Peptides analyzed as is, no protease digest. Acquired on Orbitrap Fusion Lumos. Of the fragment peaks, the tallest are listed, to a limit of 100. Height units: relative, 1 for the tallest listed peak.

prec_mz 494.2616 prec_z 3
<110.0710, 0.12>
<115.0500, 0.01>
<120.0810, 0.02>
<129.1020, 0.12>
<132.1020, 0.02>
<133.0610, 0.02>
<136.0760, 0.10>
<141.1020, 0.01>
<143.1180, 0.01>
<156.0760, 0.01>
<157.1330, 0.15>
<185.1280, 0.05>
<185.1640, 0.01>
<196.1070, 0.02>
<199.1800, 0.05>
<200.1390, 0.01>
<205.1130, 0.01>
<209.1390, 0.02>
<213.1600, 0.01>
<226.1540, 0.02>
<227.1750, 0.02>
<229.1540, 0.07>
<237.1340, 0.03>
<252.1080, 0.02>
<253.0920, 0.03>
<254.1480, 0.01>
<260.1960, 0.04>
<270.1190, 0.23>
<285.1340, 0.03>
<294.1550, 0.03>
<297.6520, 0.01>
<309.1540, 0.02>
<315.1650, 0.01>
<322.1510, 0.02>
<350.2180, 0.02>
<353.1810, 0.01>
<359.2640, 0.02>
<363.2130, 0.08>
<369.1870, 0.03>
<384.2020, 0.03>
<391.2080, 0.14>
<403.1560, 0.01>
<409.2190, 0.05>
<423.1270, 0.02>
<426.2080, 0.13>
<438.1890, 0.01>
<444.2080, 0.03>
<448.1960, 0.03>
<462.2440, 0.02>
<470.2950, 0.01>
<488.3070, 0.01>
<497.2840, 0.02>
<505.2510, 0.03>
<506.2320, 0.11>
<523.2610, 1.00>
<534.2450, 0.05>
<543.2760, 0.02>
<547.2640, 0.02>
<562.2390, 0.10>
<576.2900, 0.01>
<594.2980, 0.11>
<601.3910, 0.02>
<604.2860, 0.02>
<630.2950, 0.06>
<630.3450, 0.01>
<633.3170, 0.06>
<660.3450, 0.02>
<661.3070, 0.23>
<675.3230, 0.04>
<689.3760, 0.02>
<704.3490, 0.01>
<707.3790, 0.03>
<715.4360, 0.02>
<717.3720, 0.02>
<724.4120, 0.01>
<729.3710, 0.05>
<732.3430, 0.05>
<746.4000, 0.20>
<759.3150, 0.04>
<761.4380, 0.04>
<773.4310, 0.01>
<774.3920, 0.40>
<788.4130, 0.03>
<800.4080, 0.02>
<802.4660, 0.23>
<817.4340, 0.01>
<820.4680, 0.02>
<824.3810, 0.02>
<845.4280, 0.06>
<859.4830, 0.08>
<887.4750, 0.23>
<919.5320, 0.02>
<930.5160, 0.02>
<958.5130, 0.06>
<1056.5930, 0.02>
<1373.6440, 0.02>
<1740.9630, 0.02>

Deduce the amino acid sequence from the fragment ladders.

Precursor at m/z 494.2616 and 3+, hence neutral mass 1479.763 Da.

y ions in order from the C-terminus, measured from water plus a proton (19.018):
y1 133.0610: +114.0432 = N
y2 270.1190: +137.0580 = H
y3 369.1870: +99.0680 = V
y4 426.2080: +57.0210 = G
y5 523.2610: +97.0530 = P
y6 594.2980: +71.0370 = A
y7 707.3790: +113.0810 = L/I
y8 820.4680: +113.0890 = L/I
y9 919.5320: +99.0640 = V
y10 1056.5930: +137.0610 = H
Step from the last y ion to MH+: 424.18 = an open gap

Reading the b ions from the N-terminus, with a proton (1.007) as the start:
b(n) 115.0500: +114.0427 = possibly N, or G + G
b(n) 562.2390: +447.1890 = an open gap
b(n) 661.3070: +99.0680 = V
b(n) 774.3920: +113.0850 = L/I
b(n) 887.4750: +113.0830 = L/I
b(n) 958.5130: +71.0380 = A

Between the cleavages of b 115.0500 and y 1056.5930, by the precursor mass: 310.13 = a gap, perhaps F + Y

The steps fix [114.0427][310.13]HVLLAPGVHN, where a mass stands for residues that they leave open. Each L may be isoleucine.

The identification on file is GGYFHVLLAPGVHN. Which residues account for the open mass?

GG weighs 114.043, for the gap of 114.0427.
YF weighs 310.132, for the gap of 310.13.
Total: 1479.762 Da calculated, 1479.763 Da from the precursor.

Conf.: 0.99
Peak annotations:
y1: 133.0610
y2: 270.1190
y3: 369.1870
y4: 426.2080
y5: 523.2610
y6: 594.2980
y6 2+: 297.6520
y7: 707.3790
y8: 820.4680
y9: 919.5320
y10: 1056.5930
b2: 115.0500
b5: 562.2390
b6: 661.3070
b7: 774.3920
b8: 887.4750
b9: 958.5130
y2-H2O: 252.1080
y2-NH3: 253.0920
y5-NH3: 506.2320
b6-H2O 2+: 322.1510
a5: 534.2450
a6: 633.3170
a7: 746.4000
a8: 859.4830
a9: 930.5160
LA-CO internal: 157.1330
LA internal: 185.1280
VL-CO internal: 185.1640
LL-CO internal: 199.1800
HV-CO internal: 209.1390
VL internal: 213.1600
LL internal: 227.1750
HV internal: 237.1340
PGV internal: 254.1480
FH internal: 285.1340
GVH internal: 294.1550
HVL internal: 350.2180
FHV internal: 384.2020
PGVH internal: 391.2080
YFH internal: 448.1960
FHVL internal: 497.2840
YFHV internal: 547.2640
imm. H: 110.0710
imm. F: 120.0810
imm. Y: 136.0760